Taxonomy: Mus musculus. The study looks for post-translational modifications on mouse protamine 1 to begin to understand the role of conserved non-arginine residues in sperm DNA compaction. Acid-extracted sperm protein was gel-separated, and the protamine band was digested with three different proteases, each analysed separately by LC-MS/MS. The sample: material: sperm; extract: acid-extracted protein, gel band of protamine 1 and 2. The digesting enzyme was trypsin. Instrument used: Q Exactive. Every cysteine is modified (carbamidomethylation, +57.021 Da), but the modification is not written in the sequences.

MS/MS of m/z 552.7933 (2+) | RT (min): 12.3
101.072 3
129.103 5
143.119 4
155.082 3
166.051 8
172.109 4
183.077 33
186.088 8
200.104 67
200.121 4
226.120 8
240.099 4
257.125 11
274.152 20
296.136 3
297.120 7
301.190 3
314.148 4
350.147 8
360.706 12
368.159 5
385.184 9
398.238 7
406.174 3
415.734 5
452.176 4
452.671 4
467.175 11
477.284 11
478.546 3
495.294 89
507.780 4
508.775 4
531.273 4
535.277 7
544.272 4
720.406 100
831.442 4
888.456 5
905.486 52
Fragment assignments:
- y3 +GPK, 301.190
- y4 +P, 398.238
- y5 +P, 495.294
- y7 +PQ, 720.406
- y7++, 360.706
- y9 +GQ, 905.486
- b2 +AQ, 200.104
- b3 +G, 257.125
- b4 +Q, 385.184
- y1-H2O, 129.103
- y8-NH3, 831.442
- y9-NH3, 888.456
- b2-NH3, 183.077
- b3-NH3, 240.099
- b4-NH3, 368.159
- a2, 172.109
- int PG, 155.082
- int QG, 186.088
- int QP, 226.120
- int QGQ, 314.148
- imm(Q), 101.072
Candidate peptides:
#1 AQGQPQPPGPK - 0.99
Mods: none
Intensity explained: 79%
Cleavages seen: 6 of 10
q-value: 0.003
Protein: Coiled coil domain containing 200 (Ccdc200, A0A1B0GSX1)
Residues: 84-94
Observed mass: 1103.572 Da